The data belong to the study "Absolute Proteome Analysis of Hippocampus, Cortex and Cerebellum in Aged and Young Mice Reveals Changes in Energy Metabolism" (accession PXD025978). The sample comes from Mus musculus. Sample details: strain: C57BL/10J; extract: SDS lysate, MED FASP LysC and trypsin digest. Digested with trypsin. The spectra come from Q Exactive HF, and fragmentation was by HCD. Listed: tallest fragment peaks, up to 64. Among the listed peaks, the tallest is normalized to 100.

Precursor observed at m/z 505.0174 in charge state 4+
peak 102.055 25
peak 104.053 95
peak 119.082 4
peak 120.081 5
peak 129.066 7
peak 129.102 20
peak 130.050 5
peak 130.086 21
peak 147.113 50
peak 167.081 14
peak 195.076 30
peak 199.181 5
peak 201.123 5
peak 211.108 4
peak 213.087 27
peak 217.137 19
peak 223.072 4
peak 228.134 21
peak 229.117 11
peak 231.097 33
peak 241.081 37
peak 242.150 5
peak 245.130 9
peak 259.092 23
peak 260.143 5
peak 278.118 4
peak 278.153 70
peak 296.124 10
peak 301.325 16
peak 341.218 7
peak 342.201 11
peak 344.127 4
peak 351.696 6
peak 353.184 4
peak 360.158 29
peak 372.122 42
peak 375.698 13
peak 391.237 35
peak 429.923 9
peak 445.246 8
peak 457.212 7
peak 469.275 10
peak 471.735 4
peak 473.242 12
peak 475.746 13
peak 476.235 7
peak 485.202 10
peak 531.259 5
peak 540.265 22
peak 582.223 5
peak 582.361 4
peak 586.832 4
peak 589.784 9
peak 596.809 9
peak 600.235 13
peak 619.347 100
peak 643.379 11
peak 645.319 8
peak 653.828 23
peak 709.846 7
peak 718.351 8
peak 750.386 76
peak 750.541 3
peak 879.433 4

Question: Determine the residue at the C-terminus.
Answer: Lysine, i.e. K.

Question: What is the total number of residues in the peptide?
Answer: It has 17 residues.

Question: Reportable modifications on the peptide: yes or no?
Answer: No, nothing to report.

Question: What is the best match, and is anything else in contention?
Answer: VQIQLENLESSVRDRCK (99%)

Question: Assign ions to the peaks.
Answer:
147.11 → y(1)
475.75 → y(8)++
540.27 → y(9)++
596.81 → y(10)++
653.83 → y(11)++
718.35 → y(12)++
228.13 → b(2)
341.22 → b(3)
469.28 → b(4)
582.36 → b(5)
129.10 → y(1)-H2O
130.09 → y(1)-NH3
531.26 → y(9)-H2O++
645.32 → y(11)-NH3++
211.11 → b(2)-NH3
102.06 → imm. E
Likely also present: EEMLDIMK (2+, m/z 504.74): b(2) 259.09, y(2) 278.15, y(3) 391.24, y(5) 619.35, y(6) 750.39, y(7) 879.43